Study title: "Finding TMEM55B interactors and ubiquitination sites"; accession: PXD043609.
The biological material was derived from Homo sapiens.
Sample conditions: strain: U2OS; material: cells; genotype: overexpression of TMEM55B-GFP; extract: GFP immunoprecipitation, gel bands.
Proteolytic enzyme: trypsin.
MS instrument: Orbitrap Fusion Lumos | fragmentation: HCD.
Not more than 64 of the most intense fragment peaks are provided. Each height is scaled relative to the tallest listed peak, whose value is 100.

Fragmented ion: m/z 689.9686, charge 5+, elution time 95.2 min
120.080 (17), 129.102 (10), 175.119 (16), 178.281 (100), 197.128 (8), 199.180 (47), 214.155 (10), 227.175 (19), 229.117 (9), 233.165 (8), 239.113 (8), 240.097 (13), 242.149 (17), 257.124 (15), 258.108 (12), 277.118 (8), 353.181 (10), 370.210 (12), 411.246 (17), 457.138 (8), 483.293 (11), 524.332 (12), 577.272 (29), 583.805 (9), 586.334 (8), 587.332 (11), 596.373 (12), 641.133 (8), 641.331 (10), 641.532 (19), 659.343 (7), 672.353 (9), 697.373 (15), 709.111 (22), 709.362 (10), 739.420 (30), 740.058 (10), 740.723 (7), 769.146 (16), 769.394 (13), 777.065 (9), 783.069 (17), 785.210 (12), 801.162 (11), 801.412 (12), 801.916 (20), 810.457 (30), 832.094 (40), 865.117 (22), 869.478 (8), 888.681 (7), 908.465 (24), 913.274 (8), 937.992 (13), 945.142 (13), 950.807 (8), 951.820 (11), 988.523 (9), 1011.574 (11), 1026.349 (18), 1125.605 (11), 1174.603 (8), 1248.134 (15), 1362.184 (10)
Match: LLQQIQEVFEELTHQVQEKDSLASQLHVR (99%)
Modifications: none
Chemical formula: C151H245N43O49
Calculated mass: 3444.8001 Da
Precursor mass error: +1.9 ppm
Cleavages seen: 15 of 28
From protein: Protein EURL homolog (EURL, Q9NYK6)
Protein positions: 237-265
Taxon: Homo sapiens
Stretches of unproven order: Q6-E7, E11-L12, H14-K19, D20-L22, S24-Q25, H27-V28
Labelled peaks: 120.080 [Imm-F] | 175.119 [y_1] | 199.180 [a_2] | 227.175 [b_2] | 370.210 [y_6²⁺] | 411.246 [y_3] | 483.293 [b_4] | 524.332 [y_4] | 596.373 [b_5] | 659.343 [y_17³⁺] | 739.420 [y_6] | 740.058 [y_19³⁺] | 783.069 [y_20³⁺] | 810.457 [y_7] | 832.094 [y_21³⁺] | 865.117 [y_22³⁺] | 937.992 [y_16²⁺] | 950.807 [y_24³⁺] | 988.523 [y_17²⁺] | 1125.605 [y_10]